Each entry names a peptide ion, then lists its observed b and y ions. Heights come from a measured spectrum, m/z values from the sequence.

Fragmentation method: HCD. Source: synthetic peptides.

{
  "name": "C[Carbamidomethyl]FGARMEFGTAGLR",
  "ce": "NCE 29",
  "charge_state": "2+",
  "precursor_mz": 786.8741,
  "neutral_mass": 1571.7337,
  "mz": [175.119,288.203,308.106,365.128,416.262,569.295,592.266,721.399,850.442,852.349,981.482,1228.524,1398.629],
  "rel_int": [100,11,15,32,11,10,12,68,19,48,54,35,42],
  "annotation": ["y1","y2","b2","b3","y4","y10^2+","b5","y7","y8","b7","y9","b11","b13"]
}

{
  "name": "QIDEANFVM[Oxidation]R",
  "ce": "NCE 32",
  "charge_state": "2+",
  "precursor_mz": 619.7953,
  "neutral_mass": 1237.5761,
  "mz": [175.119,242.150,322.154,341.671,357.177,377.189,421.223,486.219,499.224,557.257,568.291,682.334,753.371,882.414,917.436,997.441,1110.525],
  "rel_int": [37,26,45,2,5,1,52,4,1,2,54,81,76,32,2,100,8],
  "annotation": ["y1","b2","y2","y5^2+","b3","y6^2+","y3","b4","y8^2+","b5","y4","y5","y6","y7","b8","y8","y9"]
}

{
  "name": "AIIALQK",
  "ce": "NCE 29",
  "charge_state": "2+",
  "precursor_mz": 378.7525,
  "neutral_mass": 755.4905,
  "mz": [147.113,185.128,275.171,286.692,298.213,343.234,369.250,388.255,459.293,572.377,685.461],
  "rel_int": [6,51,22,3,14,1,1,26,52,100,3],
  "annotation": ["y1","b2","y2","y5^2+","b3","y6^2+","b4","y3","y4","y5","y6"]
}

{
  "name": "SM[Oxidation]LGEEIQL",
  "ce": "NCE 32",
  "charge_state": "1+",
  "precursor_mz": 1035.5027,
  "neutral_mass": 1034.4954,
  "mz": [132.102,235.075,260.160,348.159,373.245,405.180,534.223,663.265,776.349,801.435],
  "rel_int": [2,100,16,47,5,23,31,44,11,2],
  "annotation": ["y1","b2","y2","b3","y3","b4","b5","b6","b7","y7"]
}

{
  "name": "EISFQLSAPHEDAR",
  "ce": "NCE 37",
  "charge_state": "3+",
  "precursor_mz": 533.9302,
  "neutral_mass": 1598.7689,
  "mz": [175.119,243.134,246.156,314.146,361.183,362.672,398.191,441.707,490.226,498.249,555.783,627.284,724.337,795.374,882.406,995.490,1110.558,1123.549],
  "rel_int": [34,9,100,33,10,75,10,12,20,9,50,24,98,26,79,33,8,10],
  "annotation": ["y1","b2","y2","y5^2+","y3","y6^2+","y7^2+","y8^2+","y4","y9^2+","b10^2+","y5","y6","y7","y8","y9","b10","y10"]
}

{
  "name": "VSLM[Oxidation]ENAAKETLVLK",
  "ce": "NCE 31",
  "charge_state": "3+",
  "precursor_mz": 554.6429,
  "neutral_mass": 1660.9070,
  "mz": [147.113,187.108,260.197,300.192,359.265,415.771,447.227,472.349,486.808,543.830,573.397,595.790,608.351,652.332,681.869,690.313,702.440,738.411,781.927,830.535,901.572,972.609,1086.652,1190.572,1215.694,1303.656,1362.730],
  "rel_int": [23,19,27,1,7,2,2,2,1,6,7,1,19,3,69,1,10,55,100,9,11,6,6,1,10,4,1],
  "annotation": ["y1","b2","y2","b3","y3","y7^2+","b4","y4","y9^2+","y10^2+","y5","b11^2+","y11^2+","b12^2+","y12^2+","b6","y6","y13^2+","y14^2+","y7","y8","y9","y10","b11","y11","b12","y12"]
}

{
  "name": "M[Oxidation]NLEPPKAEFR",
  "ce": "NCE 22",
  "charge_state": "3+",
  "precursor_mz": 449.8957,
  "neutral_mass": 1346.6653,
  "mz": [175.119,261.637,262.086,322.187,325.685,374.211,375.170,413.710,422.737,451.230,487.259,504.212,513.750,522.267,543.801,600.822,650.362,698.318,747.415,844.468,973.510],
  "rel_int": [1,1,11,6,1,5,7,1,100,2,17,6,1,7,21,16,1,1,2,2,1],
  "annotation": ["y1","y4^2+","b2","y2","y5^2+","y6^2+","b3","b7^2+","y7^2+","y3","y8^2+","b4","b9^2+","y4","y9^2+","y10^2+","y5","b6","y6","y7","y8"]
}